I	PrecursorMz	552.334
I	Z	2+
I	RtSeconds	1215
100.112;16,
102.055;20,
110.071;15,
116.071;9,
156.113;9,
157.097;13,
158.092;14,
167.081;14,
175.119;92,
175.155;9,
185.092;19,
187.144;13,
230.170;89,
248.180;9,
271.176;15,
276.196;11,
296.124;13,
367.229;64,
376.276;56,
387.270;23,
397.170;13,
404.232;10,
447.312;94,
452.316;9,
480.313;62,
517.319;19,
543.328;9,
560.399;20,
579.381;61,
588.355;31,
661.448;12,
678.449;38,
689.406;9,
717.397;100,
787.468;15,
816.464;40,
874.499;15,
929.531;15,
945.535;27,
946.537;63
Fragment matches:
102.055	immonium E
158.092	y1-NH3
175.119	y1
230.170	cleaved tag
271.176	y2-NH3
387.270	y3
404.232	b2
517.319	b3
543.328	precursor-H2O²⁺
588.355	b4
689.406	a5
717.397	b5
787.468	y7
816.464	b6
Top hit: [TMT6plex]-SSLAEVIR
Confidence: 0.99
Modified residues: a TMT 6/10/11-plex tag on the N-terminus
Elemental formula: C45[13C]4H87N12[15N]O15
Theoretical neutral mass: 1102.6549 Da
Protein's organism: Gallus gallus
Measured neutral mass: 1102.653 Da
Stretches of unproven order: none
Probable second peptide in the scan: [TMT6plex]-HIVVPSETIAK[TMT6plex], 3+, precursor 551.34. Ions: y1 376.276, y2 447.312, b2 480.313, y3 560.399, b3 579.381, y4 661.448, b4 678.449

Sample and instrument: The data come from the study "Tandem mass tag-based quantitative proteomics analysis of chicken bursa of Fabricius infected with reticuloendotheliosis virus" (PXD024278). The sample originates from Gallus gallus. The sample: strain: specific-pathogen-free chicken; material: bursa of Fabricius; fraction: 5. The proteins were cleaved with trypsin. Fragmentation: HCD; instrument: Q Exactive Plus.